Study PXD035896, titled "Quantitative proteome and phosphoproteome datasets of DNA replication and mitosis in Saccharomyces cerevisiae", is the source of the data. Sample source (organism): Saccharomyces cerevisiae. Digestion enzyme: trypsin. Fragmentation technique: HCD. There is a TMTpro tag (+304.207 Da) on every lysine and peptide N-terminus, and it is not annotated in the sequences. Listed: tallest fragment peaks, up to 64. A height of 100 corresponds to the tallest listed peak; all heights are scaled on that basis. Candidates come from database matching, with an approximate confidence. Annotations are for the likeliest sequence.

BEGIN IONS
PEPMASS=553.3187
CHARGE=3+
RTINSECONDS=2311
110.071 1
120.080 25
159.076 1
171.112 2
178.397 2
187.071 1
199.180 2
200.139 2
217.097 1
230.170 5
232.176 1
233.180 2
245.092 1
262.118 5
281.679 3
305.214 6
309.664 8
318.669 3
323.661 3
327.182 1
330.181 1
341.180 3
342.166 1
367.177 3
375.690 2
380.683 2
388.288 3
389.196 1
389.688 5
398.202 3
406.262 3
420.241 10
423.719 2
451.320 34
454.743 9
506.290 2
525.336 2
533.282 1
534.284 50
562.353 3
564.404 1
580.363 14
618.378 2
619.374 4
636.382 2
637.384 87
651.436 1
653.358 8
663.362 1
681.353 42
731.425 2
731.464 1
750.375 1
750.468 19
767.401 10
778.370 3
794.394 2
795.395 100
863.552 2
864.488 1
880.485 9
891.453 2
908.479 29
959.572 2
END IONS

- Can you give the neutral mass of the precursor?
  First m/z − 1.00728, then × 3: 1656.934 Da.

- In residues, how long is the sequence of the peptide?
  Peptide length = 9 residues.

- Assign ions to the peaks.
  [(120.080, "immonium F"), (159.076, "int GE-CO"), (171.112, "int LG"), (187.071, "int GE"), (262.118, "int NF"), (281.679, "y2-H2O²⁺"), (305.214, "intact tag"), (420.241, "b1"), (451.320, "y1"), (506.290, "a2"), (534.284, "b2"), (562.353, "y2-H2O"), (580.363, "y2"), (619.374, "y3-H2O"), (637.384, "y3"), (653.358, "a3"), (681.353, "b3"), (750.468, "y4"), (767.401, "a4"), (778.370, "b4-NH3"), (795.395, "b4"), (863.552, "y5"), (880.485, "a5"), (891.453, "b5-NH3"), (908.479, "b5")]

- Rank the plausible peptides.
  DNFNLLGEK
Probability correct: 0.99

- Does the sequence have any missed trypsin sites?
  There are none.

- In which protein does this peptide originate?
  Pyruvate carboxylase 1 (PYC1, P11154), residues 11 to 19.

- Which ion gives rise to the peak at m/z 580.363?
  The ion y2 accounts for m/z 580.363: the last 2 residues (EK), charge 1+.